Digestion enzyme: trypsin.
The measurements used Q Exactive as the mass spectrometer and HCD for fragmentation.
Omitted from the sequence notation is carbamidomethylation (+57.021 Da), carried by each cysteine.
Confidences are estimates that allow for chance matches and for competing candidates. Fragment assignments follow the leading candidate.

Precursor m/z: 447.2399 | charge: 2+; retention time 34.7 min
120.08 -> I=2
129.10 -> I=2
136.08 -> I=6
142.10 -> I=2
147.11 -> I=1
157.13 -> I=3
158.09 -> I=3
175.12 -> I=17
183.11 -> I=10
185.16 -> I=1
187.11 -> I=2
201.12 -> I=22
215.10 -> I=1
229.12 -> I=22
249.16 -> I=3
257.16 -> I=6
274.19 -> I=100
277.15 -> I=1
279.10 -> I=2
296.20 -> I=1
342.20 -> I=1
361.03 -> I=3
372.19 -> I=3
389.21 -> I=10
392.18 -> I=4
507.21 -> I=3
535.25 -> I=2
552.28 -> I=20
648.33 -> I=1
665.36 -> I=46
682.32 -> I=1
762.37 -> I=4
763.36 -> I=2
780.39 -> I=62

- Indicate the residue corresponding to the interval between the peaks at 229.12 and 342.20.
  For a gap of 113.08, the match is leucine or isoleucine (L/I), with residue mass 113.08.

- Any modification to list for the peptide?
  No reportable modification.

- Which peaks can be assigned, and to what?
  136.08 is Imm-Y, 158.09 is y1-NH3, 175.12 is y1, 187.11 is int DV-CO, 201.12 is a2, 215.10 is int DV, 229.12 is b2, 249.16 is int LY-CO, 257.16 is y2-NH3, 274.19 is y2, 277.15 is int LY, 279.10 is int YD, 342.20 is b3, 372.19 is y3-NH3, 389.21 is y3, 392.18 is int DLY, 507.21 is int DLYD, 535.25 is y4-NH3, 552.28 is y4, 648.33 is y5-NH3, 665.36 is y5, 762.37 is y6-H2O, 763.36 is y6-NH3, 780.39 is y6

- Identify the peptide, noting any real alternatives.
  IDLYDVR - 99%

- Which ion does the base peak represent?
  The peak at m/z 274.19 is the ion y2, which here means the last 2 residues (VR), charge 1+.